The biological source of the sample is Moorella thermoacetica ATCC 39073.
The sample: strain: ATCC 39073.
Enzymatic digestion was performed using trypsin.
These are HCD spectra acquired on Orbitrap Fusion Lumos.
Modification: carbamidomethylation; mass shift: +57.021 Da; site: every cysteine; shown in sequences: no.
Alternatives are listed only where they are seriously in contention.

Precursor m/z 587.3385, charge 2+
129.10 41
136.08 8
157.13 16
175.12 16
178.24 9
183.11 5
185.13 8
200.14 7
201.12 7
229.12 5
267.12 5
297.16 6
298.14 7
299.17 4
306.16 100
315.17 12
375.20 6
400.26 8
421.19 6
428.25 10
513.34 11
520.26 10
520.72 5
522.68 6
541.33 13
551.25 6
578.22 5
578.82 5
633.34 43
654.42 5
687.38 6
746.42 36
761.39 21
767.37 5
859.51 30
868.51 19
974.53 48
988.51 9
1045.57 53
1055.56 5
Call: KADLILVDMR - 99%
Elemental formula: C51H92N14O15S; Monoisotopic mass: 1172.6587 Da; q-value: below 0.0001; Precursor neutral mass: 1172.662 Da; Residues the ladder does not order: none
Identified fragments: 175.12 y1, 183.11 b2-NH3, 200.14 b2, 201.12 internal DL-CO, 229.12 internal DL, 297.16 b3-H2O, 298.14 b3-NH3, 306.16 y2, 315.17 b3, 400.26 a4, 421.19 y3, 428.25 b4, 513.34 a5, 541.33 b5, 578.82 prec-NH3^2+, 633.34 y5, 654.42 b6, 746.42 y6, 859.51 y7, 868.51 b8, 974.53 y8, 1045.57 y9